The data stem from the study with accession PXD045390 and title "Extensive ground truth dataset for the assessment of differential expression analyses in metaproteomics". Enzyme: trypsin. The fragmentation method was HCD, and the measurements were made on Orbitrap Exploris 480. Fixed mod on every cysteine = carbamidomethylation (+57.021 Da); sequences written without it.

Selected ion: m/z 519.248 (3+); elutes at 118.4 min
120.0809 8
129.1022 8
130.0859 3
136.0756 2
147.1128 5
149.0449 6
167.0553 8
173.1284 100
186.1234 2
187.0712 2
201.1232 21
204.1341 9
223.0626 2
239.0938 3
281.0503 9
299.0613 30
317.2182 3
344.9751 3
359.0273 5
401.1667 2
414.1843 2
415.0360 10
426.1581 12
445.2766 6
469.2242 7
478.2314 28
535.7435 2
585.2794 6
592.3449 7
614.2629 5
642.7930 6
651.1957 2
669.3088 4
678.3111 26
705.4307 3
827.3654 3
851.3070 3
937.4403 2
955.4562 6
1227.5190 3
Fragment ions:
147.1128  y1
204.1341  y2
317.2182  y3
445.2766  y5
592.3449  y6
705.4307  y7
955.4562  y9
478.2314  y9++
535.7435  y10++
585.2794  y11++
642.7930  y12++
678.3111  y13++
201.1232  b2
851.3070  b8
129.1022  y1-H2O
130.0859  y1-NH3
186.1234  y2-H2O
937.4403  y9-H2O
469.2242  y9-H2O++
669.3088  y13-H2O++
173.1284  a2
187.0712  int. AD
401.1667  int. ADVD
120.0809  Imm-F
Assignment: SLADVDPDIFGAIGK with a calcium ion in place of two protons (+37.947 Da); the site is not settled, strong